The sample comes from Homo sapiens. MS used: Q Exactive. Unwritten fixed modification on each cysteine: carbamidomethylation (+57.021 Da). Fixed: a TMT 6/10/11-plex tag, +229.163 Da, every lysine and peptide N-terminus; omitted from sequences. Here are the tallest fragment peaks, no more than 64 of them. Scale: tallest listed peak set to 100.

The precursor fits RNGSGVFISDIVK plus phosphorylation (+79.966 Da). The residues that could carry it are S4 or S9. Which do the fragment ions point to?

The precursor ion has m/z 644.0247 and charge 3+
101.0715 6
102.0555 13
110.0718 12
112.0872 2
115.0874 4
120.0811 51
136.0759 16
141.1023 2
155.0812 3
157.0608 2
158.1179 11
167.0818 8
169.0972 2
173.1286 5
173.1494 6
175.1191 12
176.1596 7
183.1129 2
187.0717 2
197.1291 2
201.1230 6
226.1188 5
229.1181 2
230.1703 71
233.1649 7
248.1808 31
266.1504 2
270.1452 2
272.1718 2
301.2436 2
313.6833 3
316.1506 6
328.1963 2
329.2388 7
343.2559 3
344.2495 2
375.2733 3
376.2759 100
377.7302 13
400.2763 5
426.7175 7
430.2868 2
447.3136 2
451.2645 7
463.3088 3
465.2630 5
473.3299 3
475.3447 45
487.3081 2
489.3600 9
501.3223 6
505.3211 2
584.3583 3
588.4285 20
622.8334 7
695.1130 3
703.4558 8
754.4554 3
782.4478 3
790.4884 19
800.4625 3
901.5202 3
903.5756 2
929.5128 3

Putting the modification on S4 matches y5 at 790.4884 and y6 at 903.5756; putting it on S9 does not. S4 carries the modification: RNGS(+79.97)GVFISDIVK.

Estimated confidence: 0.99
Assigned peaks:
112.0872 → imm(R-NH3)
120.0811 → imm(F)
173.1286 → int IS-CO
183.1129 → int IS-H2O
201.1230 → int IS
229.1181 → int DI
230.1703 → tag ion
313.6833 → b4-H3PO4++
316.1506 → int ISD
376.2759 → y1
465.2630 → b7-H3PO4++
475.3447 → y2
588.4285 → y3
622.8334 → b10-H3PO4++
703.4558 → y4
782.4478 → b6-H3PO4
790.4884 → y5
903.5756 → y6
929.5128 → b7-H3PO4